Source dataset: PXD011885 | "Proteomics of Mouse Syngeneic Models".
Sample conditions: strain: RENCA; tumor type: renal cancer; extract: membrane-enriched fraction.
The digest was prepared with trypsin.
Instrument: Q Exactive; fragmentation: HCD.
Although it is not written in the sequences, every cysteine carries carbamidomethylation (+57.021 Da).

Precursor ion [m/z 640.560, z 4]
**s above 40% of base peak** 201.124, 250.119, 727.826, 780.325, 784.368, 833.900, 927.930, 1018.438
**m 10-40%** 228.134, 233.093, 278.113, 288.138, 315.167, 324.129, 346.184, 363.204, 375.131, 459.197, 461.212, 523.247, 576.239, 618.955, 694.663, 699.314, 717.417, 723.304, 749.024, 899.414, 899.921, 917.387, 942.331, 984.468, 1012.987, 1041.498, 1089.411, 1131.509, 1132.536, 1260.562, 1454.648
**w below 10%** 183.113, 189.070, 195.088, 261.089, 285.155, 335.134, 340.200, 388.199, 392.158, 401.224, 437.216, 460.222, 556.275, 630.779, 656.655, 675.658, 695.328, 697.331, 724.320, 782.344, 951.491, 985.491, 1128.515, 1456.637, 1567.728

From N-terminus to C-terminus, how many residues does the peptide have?
The peptide has 24 residues.

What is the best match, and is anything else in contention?
SLNFGGIGM(ox)VIGHEITHGFDDNGR
Confidence in the match: firm

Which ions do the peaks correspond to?
- b2-H2O, 183.113
- internal GH, 195.088
- b2, 201.124
- internal LN, 228.134
- internal GGIG, 285.155
- b3, 315.167
- internal GHE, 324.129
- y3, 346.184
- internal IGHE, 437.216
- y8²⁺, 459.197
- y4, 461.212
- y14³⁺, 523.247
- y15³⁺, 556.275
- y5, 576.239
- y11²⁺, 630.779
- y12²⁺, 699.314
- y6, 723.304
- y13²⁺, 727.826
- y21³⁺, 749.024
- y7, 780.325
- y14²⁺, 784.368
- y15²⁺, 833.900
- y8, 917.387
- y9, 1018.438
- b20-NH3²⁺, 1041.498
- y10, 1131.509
- y11, 1260.562
- y13, 1454.648
- y14, 1567.728

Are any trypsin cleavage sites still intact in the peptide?
Zero missed sites.

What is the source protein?
Membrane metallo-endopeptidase-like 1 (Mmel1, Q9JLI3), residues 587 to 610.

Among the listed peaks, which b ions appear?
b2 and b3.